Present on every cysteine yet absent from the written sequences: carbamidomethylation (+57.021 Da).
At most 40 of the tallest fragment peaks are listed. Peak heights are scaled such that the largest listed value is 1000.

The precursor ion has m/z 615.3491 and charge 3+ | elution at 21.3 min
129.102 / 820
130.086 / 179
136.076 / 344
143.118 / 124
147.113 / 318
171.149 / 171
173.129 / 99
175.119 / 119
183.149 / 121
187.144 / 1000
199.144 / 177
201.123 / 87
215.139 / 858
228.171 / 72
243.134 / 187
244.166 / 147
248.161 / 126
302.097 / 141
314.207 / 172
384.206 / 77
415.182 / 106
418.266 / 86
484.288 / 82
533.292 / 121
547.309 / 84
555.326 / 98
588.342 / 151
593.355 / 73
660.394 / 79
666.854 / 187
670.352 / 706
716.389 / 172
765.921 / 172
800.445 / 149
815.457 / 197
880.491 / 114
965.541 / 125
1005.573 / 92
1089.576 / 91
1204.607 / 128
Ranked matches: {"TLVVVKDGDEKIETGLK": "99%"}
Calculated mass: 1843.0302 Da | Precursor mass error: -2.6 ppm | Matched intensity: 64% | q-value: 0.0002 | Residues whose order the peaks leave open: T1-L2, G8-K11, T14-L16
Peak labels: 129.102: y_1-H2O; 130.086: y_1-NH3; 147.113: y_1; 171.149: internal VV-CO; 187.144: a_2; 199.144: internal VV; 201.123: y_4-NH3++; 215.139: b_2; 228.171: internal VK; 243.134: internal IE; 302.097: internal GDE; 314.207: b_3; 418.266: y_4; 547.309: y_5; 660.394: y_6; 666.854: y_12++; 716.389: y_13++; 765.921: y_14++; 815.457: y_15++; 1089.576: y_10; 1204.607: y_11

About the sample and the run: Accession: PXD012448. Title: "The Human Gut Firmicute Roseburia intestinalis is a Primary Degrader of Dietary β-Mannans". The biological material was derived from Roseburia intestinalis L1-82. Sample details: strain: L1-82; genome: PRJNA30005; medium: YCFA with 0.5% acetylated galactoglucomannan; time: mid-exponential phase. Digestion enzyme: trypsin. Fragmentation by HCD; spectra measured on Q Exactive.